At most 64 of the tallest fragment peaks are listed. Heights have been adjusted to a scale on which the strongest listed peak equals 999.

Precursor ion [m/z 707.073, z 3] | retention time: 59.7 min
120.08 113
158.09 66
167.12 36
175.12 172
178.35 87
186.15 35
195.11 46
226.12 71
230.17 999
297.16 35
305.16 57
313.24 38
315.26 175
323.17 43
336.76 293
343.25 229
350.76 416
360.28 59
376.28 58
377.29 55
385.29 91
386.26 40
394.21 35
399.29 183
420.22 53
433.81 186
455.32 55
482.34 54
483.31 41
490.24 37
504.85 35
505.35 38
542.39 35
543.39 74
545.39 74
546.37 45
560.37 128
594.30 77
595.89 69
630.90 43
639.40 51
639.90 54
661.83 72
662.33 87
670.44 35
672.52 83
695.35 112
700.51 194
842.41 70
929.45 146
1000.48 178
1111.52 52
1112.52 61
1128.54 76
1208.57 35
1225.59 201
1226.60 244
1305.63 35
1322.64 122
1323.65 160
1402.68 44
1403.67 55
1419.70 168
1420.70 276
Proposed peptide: [TMT6plex]-LK[TMT6plex]PPPQASFTSNAFR
Confidence: 0.99
Formula: C92[13C]8H157N23[15N]2O25
Calculated mass: 2118.1992 Da
Matched intensity: 80%
Taxon: Homo sapiens
Stretches of unproven order: S11-F14
Annotated peaks: immonium F (120.08); y1-NH3+ (158.09); internal PP-CO (167.12); y1+ (175.12); internal PP (195.11); internal PQ (226.12); intact tag (230.17); internal PQA (297.16); y2-NH3+ (305.16); a1+ (315.26); internal PPQ (323.17); b1+ (343.25); b2++ (350.76); internal PPQA (394.21); b3++ (399.29); internal PPPQ (420.22); internal K[TMT6plex]P (455.32); y4-NH3+ (490.24); b6++ (560.37); y5+ (594.30); b7++ (595.89); b8++ (639.40); b8++ isotope (639.90); y12++ (661.83); y12++ isotope (662.33); a2+ (672.52); y6+ (695.35); b2+ (700.51); y7+ (842.41); y8+ (929.45); y9+ (1000.48); y10-NH3+ (1111.52); y10-NH3+ isotope (1112.52); y10+ (1128.54); y11-NH3+ (1208.57); y11+ (1225.59); y11+ isotope (1226.60); y12-NH3+ (1305.63); y12+ (1322.64); y12+ isotope (1323.65); y13-NH3+ (1402.68); y13-NH3+ isotope (1403.67); y13+ (1419.70); y13+ isotope (1420.70)

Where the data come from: Organisms in this study: Homo sapiens and Mus musculus. Experimental condition: material: patient-derived xenograft tumor; clinical group: ER-positive breast cancer; fraction: 05. Digested with trypsin. Fragment spectra were generated by HCD and measured on LTQ Orbitrap.